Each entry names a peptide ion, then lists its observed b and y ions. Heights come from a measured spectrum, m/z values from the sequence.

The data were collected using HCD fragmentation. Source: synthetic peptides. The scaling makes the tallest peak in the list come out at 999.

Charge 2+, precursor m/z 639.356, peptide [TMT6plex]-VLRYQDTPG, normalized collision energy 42
173.09	799	y2
274.14	50	y3
329.24	260	b1
381.25	40	b4++
442.32	190	b2
445.28	120	b5++
502.79	999	b6++
553.31	60	b7++
598.42	30	b3
761.49	50	b4
889.55	30	b5
949.47	50	y8
1004.57	170	b6

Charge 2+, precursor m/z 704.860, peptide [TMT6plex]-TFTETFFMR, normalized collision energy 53
175.12	999	y1
306.16	230	y2
331.22	719	b1
453.23	80	y3
478.29	480	b2
579.33	509	b3
600.30	50	y4
701.34	90	y5
708.38	629	b4
809.42	110	b5

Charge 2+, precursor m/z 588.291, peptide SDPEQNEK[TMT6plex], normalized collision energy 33
203.07	20	b2
300.12	20	b3
374.21	50	y4++
376.28	170	y1
429.16	30	b4
487.26	999	y6++
505.32	120	y2
544.77	20	y7++
557.22	30	b5
619.36	290	y3
747.42	230	y4
876.46	70	y5
973.52	20	y6

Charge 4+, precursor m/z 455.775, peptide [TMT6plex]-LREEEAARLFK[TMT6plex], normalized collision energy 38
250.18	220	b2++
262.18	60	y2++
314.70	60	b3++
343.25	260	b1
376.28	999	y1
379.22	220	b4++
395.56	280	b8+++
396.77	60	y4++
432.29	130	y5++
443.75	360	b5++
467.81	669	y6++
479.26	360	b6++
493.28	70	y10+++
514.78	350	b7++
523.34	849	y2
532.33	549	y7++
596.85	350	y8++
636.43	400	y3
661.37	180	y9++
886.48	50	b5
957.52	50	b6

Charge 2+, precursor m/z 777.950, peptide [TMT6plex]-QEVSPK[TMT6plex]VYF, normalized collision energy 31
358.23	380	b1
487.27	619	b2
564.34	579	b6++
586.34	450	b3
613.88	999	b7++
673.37	549	b4
695.41	899	b8++
785.48	60	y4
882.53	769	y5
969.56	659	y6
1068.63	450	y7
1127.68	30	b6
1197.67	370	y8

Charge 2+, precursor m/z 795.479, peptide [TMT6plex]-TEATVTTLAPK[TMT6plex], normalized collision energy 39
331.22	180	b1
376.28	230	y1
460.26	290	b2
473.33	999	y2
531.30	170	b3
544.37	170	y3
632.35	210	b4
657.45	40	y4
731.41	120	b5
758.50	30	y5
832.46	80	b6
859.55	40	y6
933.51	70	b7
958.61	10	y7
1046.59	40	b8
1117.63	50	b9

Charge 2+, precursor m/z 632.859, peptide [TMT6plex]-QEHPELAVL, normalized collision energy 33
231.17	30	y2
361.20	20	b4++
425.72	559	b5++
482.26	659	b6++
487.27	50	b2
517.78	999	b7++
567.31	110	b8++
624.33	270	b3
641.39	20	y6
850.43	20	b5
963.51	10	b6
1034.55	20	b7

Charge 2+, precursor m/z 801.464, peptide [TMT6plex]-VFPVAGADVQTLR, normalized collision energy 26
175.12	240	y1
288.20	30	y2
329.24	829	b1
476.31	999	b2
517.31	30	y4
563.81	40	y11++
573.36	20	b3
616.38	609	y5
637.35	210	y12++
672.43	150	b4
743.47	110	b5
859.46	120	y8
871.52	30	b7
930.50	80	y9
986.55	370	b8
1029.57	50	y10
1085.62	40	b9
1126.62	549	y11
1273.69	270	y12
1427.81	30	b12

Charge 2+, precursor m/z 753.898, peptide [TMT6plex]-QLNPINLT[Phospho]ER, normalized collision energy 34
175.12	689	y1
304.16	410	y2
358.23	799	b1
471.31	390	b2
585.36	999	b3
682.41	240	b4
795.49	230	b5
909.54	230	b6
1022.62	100	b7

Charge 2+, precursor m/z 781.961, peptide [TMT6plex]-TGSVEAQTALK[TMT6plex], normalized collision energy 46
331.22	380	b1
376.28	659	y1
388.24	330	b2
475.27	999	b3
489.36	250	y2
560.40	150	y3
574.34	480	b4
661.44	130	y4
703.38	869	b5
774.42	300	b6
860.54	60	y6
902.48	240	b7
1003.53	70	b8

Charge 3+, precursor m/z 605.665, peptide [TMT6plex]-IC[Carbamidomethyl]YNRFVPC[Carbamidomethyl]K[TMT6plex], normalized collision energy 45
317.18	80	y3++
343.25	460	b1
376.28	779	y1
468.75	250	b5++
503.28	589	b2
536.31	430	y2
542.28	30	b6++
575.32	30	y7++
591.82	40	b7++
633.36	999	y3
656.86	30	y8++
666.35	220	b3
732.43	110	y4
736.87	40	y9++
780.39	260	b4
879.50	60	y5
936.49	50	b5
1035.60	30	y6

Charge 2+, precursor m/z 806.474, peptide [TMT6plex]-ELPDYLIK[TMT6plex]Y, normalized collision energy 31
359.21	649	b1
472.30	799	b2
539.34	380	y2
569.35	30	b3
570.83	20	y7++
627.37	30	y8++
652.42	220	y3
684.38	569	b4
715.94	430	b8++
765.51	140	y4
847.44	170	b5
928.57	509	y5
960.52	310	b6
1043.60	70	y6
1073.61	240	b7
1140.65	999	y7
1253.73	220	y8

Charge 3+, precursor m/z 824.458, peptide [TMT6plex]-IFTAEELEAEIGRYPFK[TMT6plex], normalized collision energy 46
310.70	50	y3++
343.25	999	b1
376.28	719	y1
490.32	480	b2
498.80	20	y6++
523.34	270	y2
555.34	100	y7++
591.37	430	b3
620.40	939	y3
662.41	400	b4
776.44	20	y11++
783.46	290	y4
791.45	609	b5
840.96	20	y12++
905.48	20	y13++
920.49	719	b6
939.56	20	y5
941.00	20	y14++
996.58	80	y6
1033.58	170	b7
1109.67	70	y7
1162.62	140	b8
1233.66	60	b9
1238.71	30	y8
1309.75	90	y9
1362.70	40	b10
1438.79	50	y10
1551.87	30	y11